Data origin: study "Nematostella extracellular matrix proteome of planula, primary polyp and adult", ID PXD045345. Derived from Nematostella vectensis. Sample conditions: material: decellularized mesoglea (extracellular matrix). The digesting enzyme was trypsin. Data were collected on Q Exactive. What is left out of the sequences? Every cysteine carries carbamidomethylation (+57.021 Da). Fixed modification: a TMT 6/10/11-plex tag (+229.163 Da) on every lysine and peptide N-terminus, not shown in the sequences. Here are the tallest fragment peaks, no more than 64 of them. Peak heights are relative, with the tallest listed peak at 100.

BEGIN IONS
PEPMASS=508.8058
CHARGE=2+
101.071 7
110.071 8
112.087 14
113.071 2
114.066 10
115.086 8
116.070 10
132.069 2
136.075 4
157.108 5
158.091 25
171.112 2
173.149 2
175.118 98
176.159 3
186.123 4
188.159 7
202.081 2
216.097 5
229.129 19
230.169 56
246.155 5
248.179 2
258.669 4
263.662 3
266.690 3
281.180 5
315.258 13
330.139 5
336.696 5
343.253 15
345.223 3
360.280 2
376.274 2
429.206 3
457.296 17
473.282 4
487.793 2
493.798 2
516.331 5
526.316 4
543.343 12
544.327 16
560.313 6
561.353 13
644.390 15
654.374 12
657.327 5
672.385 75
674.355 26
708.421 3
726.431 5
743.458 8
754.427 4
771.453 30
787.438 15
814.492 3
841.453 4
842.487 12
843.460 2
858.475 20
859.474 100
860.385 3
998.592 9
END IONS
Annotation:
- y1 +R, 175.118
- y2 +A, 246.155
- y3 +V, 345.223
- y4 +Q, 473.282
- y5 +S, 560.313
- y6 +N, 674.355
- b1 +L, 343.253
- b2 +N, 457.296
- b3 +S, 544.327
- b4 +Q, 672.385
- b5 +V, 771.453
- b6 +A, 842.487
- y1-H2O, 157.108
- y1-NH3, 158.091
- y2-NH3, 229.129
- y6-NH3, 657.327
- b3-H2O, 526.316
- b4-H2O, 654.374
- b5-NH3, 754.427
- a1, 315.258
- a3, 516.331
- a4, 644.390
- a5, 743.458
- a6, 814.492
- int(VA), 171.112
- int(NS), 202.081
- int(SQ), 216.097
- int(NSQ), 330.139
- int(NSQV), 429.206
- Imm-Q, 101.071
- Imm-R-NH3, 112.087
- whole tag, 230.169
Candidates:
1. LNSQVAR	0.99
Modifications: only the fixed ones
Theoretical neutral mass: 1015.5977 Da
Mass error: -0.7 ppm
Cleavages seen: 6 of 6
Protein match: Folate receptor-like domain-containing protein (NEMVEDRAFT_v1g236292, A7RFR7)
Protein's organism: Nematostella vectensis